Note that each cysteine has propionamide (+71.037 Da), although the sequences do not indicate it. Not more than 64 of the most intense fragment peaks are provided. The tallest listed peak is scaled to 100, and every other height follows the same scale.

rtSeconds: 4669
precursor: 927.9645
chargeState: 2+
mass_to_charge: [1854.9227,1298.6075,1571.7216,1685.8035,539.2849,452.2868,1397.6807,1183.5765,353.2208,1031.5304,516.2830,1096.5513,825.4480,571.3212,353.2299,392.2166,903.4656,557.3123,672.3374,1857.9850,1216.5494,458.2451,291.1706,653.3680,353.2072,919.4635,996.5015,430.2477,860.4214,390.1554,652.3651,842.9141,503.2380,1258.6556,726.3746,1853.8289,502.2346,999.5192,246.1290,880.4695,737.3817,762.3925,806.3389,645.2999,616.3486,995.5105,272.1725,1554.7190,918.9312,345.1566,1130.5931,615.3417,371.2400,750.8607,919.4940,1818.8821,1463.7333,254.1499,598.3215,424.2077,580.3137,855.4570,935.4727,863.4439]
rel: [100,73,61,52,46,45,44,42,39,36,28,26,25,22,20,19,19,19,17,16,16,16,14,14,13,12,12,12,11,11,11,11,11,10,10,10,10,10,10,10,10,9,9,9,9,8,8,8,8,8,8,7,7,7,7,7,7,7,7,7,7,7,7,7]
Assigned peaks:
291.1706 y3
392.2166 y4
539.2849 y5
652.3651 y6
880.4695 y8
995.5105 y9
1096.5513 y10
1183.5765 y11
1298.6075 y12
1397.6807 y13
1571.7216 y14
842.9141 y15++
458.2451 b4
557.3123 b5
672.3374 b6
860.4214 b8
1463.7333 b13
863.4439 y8-NH3
1554.7190 y14-NH3
430.2477 a4
919.4635 p-NH3++
1854.9227 p
502.2346 internal LCVD
Interpretation: AVLCVDSTDDLLFTGSK [0.99]
Chemical formula: C80H131N19O29S | Error: +3.4 ppm | Explained intensity: 50% | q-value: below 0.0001 | Source protein: Kinesin-like protein KIF21A (KIF21A, Q7Z4S6) | Species: Homo sapiens | Order taken from the database: A1-V2, D10-L11, G15-K17

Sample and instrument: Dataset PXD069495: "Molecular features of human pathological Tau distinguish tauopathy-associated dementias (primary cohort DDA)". This one is from Homo sapiens. The peptides come from proteins digested with trypsin. Acquisition instrument: timsTOF Pro.